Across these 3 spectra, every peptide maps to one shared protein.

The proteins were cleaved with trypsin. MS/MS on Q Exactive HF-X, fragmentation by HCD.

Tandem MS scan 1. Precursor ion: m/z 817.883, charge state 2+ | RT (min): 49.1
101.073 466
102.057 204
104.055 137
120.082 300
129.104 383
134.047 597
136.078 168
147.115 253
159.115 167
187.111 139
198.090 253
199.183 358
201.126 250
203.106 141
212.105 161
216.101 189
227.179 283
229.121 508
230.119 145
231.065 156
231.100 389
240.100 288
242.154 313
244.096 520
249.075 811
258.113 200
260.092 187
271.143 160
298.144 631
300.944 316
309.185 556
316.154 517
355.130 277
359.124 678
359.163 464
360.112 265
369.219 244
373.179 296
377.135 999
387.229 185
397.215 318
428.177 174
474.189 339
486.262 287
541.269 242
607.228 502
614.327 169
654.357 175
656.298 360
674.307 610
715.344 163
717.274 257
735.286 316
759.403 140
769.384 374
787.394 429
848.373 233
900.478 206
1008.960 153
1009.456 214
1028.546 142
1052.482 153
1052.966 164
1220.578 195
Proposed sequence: IDSVSGDILQTEQDD (0.99)
Assigned peaks: 134.05 (y1), 249.08 (y2), 377.14 (y3), 607.23 (y5), 735.29 (y6), 848.37 (y7), 229.12 (b2), 316.15 (b3), 674.31 (b7), 787.39 (b8), 900.48 (b9), 1028.55 (b10), 231.07 (y2-H2O), 359.12 (y3-H2O), 360.11 (y3-NH3), 717.27 (y6-H2O), 298.14 (b3-H2O), 397.22 (b4-H2O), 541.27 (b6-H2O), 656.30 (b7-H2O), 769.38 (b8-H2O), 201.13 (a2), 759.40 (a8), 159.12 (int(SV-CO)), 187.11 (int(SV)), 199.18 (int(IL-CO)), 203.11 (int(TE-CO)), 212.11 (int(QT-H2O)), 216.10 (int(QD-CO)), 227.18 (int(IL)), 230.12 (int(QT)), 231.10 (int(TE)), 240.10 (int(EQ-H2O)), 242.15 (int(LQ)), 244.10 (int(QD)), 258.11 (int(EQ)), 260.09 (int(SGD)), 359.16 (int(QTE)), 373.18 (int(SGDI)), 474.19 (int(TEQD)), 101.07 (imm. Q), 102.06 (imm. E)

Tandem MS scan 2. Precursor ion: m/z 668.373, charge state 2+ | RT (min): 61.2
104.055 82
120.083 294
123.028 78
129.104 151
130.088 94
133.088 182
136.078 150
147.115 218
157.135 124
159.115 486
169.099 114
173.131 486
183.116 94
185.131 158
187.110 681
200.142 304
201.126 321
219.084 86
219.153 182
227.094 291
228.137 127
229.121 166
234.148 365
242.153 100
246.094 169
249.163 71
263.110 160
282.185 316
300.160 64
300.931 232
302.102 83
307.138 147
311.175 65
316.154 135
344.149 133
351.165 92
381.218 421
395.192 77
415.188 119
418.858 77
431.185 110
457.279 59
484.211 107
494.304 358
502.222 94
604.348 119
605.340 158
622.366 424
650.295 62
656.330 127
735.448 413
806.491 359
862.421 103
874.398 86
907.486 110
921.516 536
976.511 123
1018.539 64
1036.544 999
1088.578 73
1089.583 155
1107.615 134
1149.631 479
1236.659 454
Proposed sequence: VSLDDAIQLFSK (0.99)
Assigned peaks: 147.12 (y1), 234.15 (y2), 381.22 (y3), 494.30 (y4), 622.37 (y5), 735.45 (y6), 806.49 (y7), 921.52 (y8), 1036.54 (y9), 1149.63 (y10), 1236.66 (y11), 187.11 (b2), 129.10 (y1-H2O), 130.09 (y1-NH3), 604.35 (y5-H2O), 605.34 (y5-NH3), 1018.54 (y9-H2O), 169.10 (b2-H2O), 282.19 (b3-H2O), 159.12 (a2), 157.14 (int(AI-CO)), 173.13 (int(SL-CO)), 183.12 (int(SL-H2O)), 185.13 (int(AI)), 201.13 (int(SL)), 229.12 (int(LD)), 242.15 (int(IQ)), 300.16 (int(DAI)), 302.10 (int(DDA)), 316.15 (int(SLD)), 344.15 (int(LDD)), 415.19 (int(LDDA)), 431.19 (int(SLDD)), 120.08 (imm. F)

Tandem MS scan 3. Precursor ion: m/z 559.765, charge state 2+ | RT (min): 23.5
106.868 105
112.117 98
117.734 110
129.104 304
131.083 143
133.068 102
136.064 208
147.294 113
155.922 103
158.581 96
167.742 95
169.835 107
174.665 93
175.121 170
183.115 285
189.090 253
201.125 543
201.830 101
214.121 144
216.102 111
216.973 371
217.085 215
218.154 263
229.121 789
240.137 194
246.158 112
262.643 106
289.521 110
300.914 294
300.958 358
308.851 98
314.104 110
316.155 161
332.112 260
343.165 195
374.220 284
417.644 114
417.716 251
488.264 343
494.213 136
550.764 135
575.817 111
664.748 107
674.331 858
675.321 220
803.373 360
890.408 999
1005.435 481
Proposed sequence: LDSEDANGAAR (0.99)
Assigned peaks: 175.12 (y1), 246.16 (y2), 374.22 (y4), 488.26 (y5), 674.33 (y7), 803.37 (y8), 890.41 (y9), 1005.44 (y10), 229.12 (b2), 316.16 (b3), 494.21 (y10-H2O^2+), 201.13 (a2), 550.76 (precursor-H2O^2+), 189.09 (int(SE-CO)), 217.09 (int(SE)), 314.10 (int(DSE-H2O)), 332.11 (int(DSE))

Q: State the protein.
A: PepSY domain-containing protein (RAK27_13090, A0AAW9JVG5, Carnobacterium maltaromaticum).

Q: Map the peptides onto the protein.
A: VSLDDAIQLFSK (67-78), LDSEDANGAAR (129-139), IDSVSGDILQTEQDD (198-212).

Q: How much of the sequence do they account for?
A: Covered: 38 of 212 residues = 18%.